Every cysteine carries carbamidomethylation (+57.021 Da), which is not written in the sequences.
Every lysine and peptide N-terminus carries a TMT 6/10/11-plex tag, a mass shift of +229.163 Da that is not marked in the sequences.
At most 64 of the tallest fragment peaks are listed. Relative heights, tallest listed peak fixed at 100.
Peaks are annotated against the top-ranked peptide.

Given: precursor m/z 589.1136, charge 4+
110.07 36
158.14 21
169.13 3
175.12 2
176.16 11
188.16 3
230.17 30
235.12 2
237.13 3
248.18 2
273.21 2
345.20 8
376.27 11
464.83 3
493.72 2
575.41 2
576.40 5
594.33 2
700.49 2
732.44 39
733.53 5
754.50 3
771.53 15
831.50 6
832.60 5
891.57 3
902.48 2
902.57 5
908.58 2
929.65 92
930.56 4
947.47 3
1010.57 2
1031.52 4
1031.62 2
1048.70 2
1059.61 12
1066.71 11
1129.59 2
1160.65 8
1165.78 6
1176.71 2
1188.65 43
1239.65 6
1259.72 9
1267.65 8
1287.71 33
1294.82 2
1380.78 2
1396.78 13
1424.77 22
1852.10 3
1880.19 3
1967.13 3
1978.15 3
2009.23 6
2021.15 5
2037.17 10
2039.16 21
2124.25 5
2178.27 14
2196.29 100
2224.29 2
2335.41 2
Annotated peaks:
110.07 → imm H
230.17 → cleaved tag
235.12 → HP internal
237.13 → VH internal
345.20 → b1+
376.27 → y1+
733.53 → y2+
831.50 → b3+
832.60 → y3+
902.57 → a4+
929.65 → y4+
930.56 → b4+
1059.61 → b5+
1066.71 → y5+
1160.65 → a6+
1165.78 → y6+
1188.65 → b6+
1259.72 → a7+
1287.71 → b7+
1294.82 → y7+
1396.78 → a8+
1424.77 → b8+
1880.19 → y10+
1978.15 → b11+
2009.23 → y11+
First choice: DEKVEEVHPVKK [99%]
Modifications: only the fixed ones | Chemical formula: C95[13C]16H185N21[15N]4O29 | Theoretical neutral mass: 2352.4188 Da | Mass error: +2.7 ppm | Bonds covered: 11 of 11 | Order not shown by the fragments: none

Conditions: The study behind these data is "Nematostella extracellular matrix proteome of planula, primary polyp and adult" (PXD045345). Organism of origin: Nematostella vectensis. Recorded for this sample: material: decellularized mesoglea (extracellular matrix). Peptides were produced with trypsin as the protease. MS/MS acquired on Q Exactive.